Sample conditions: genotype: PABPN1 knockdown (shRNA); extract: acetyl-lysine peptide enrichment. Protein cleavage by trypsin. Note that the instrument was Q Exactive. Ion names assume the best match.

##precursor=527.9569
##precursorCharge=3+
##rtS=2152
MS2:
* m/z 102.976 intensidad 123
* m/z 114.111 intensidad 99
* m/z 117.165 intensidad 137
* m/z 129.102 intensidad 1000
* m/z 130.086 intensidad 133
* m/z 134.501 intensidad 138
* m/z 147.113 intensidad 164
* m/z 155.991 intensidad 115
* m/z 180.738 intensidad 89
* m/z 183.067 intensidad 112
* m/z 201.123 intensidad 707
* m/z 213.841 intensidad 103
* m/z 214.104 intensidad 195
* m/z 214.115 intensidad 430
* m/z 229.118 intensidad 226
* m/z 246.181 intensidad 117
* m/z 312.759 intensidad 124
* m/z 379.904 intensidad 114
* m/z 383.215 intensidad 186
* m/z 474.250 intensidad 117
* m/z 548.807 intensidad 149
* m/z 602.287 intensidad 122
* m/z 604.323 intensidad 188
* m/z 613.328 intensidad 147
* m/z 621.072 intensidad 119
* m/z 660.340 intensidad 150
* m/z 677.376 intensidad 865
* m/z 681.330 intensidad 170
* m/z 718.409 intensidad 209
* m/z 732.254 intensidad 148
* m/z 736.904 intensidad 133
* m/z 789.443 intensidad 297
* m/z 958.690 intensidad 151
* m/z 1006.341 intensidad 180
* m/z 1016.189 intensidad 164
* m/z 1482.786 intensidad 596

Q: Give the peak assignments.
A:
- y1, 147.11
- y2, 246.18
- y6, 718.41
- y7, 789.44
- y9²⁺, 548.81
- y10²⁺, 613.33
- y11²⁺, 677.38
- y12, 1482.79
- b2, 229.12
- y1-H2O, 129.10
- y1-NH3, 130.09
- y10-H2O²⁺, 604.32
- b8-H2O²⁺, 474.25
- a2, 201.12

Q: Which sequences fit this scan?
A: VEKEK[Acetyl]HATENKVK (0.98)

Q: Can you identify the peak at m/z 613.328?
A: The peak at m/z 613.328 comes from y10²⁺, that is, the last 10 residues (EKHATENKVK), charge 2+.

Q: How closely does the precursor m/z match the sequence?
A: That is an error of -2.1 ppm, since the calculated m/z is 527.9580.